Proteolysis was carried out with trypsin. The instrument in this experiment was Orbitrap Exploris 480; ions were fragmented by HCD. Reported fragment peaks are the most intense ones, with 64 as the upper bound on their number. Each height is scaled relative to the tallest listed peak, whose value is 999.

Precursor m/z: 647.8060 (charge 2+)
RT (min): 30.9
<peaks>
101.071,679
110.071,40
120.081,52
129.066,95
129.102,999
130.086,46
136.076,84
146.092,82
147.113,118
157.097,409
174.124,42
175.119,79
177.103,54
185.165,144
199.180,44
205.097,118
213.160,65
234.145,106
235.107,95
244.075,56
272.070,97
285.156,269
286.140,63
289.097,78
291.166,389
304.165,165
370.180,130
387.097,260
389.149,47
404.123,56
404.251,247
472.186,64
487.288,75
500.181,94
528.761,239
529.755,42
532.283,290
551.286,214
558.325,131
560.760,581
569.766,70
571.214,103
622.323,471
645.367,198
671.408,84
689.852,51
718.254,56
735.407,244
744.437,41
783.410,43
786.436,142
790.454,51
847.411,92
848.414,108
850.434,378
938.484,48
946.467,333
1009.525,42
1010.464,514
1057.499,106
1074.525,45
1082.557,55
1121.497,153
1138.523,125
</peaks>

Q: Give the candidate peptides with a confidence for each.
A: GVQC[+57.0215]DLAM[+15.9949]IGSK (90%)

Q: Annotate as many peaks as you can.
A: 101.071 (imm Q), 129.102 (a2+), 130.086 (y1-NH3+), 147.113 (y1+), 157.097 (b2+), 234.145 (y2+), 285.156 (b3+), 289.097 (internal-QC[+57.0215]), 291.166 (y3+), 389.149 (internal-C[+57.0215]DL), 404.123 (internal-QC[+57.0215]D), 404.251 (y4+), 487.288 (y5-CH4SO+), 551.286 (y5+), 558.325 (y6-CH4SO+), 560.760 (y10-H2O++), 569.766 (y10++), 622.323 (y6+), 671.408 (y7-CH4SO+), 735.407 (y7+), 786.436 (y8-CH4SO+), 850.434 (y8+), 946.467 (y9-CH4SO+), 1010.464 (y9+), 1074.525 (y10-CH4SO+), 1121.497 (y10-NH3+), 1138.523 (y10+)

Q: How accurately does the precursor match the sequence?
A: A theoretical m/z of 647.8101 puts the error at -6.4 ppm.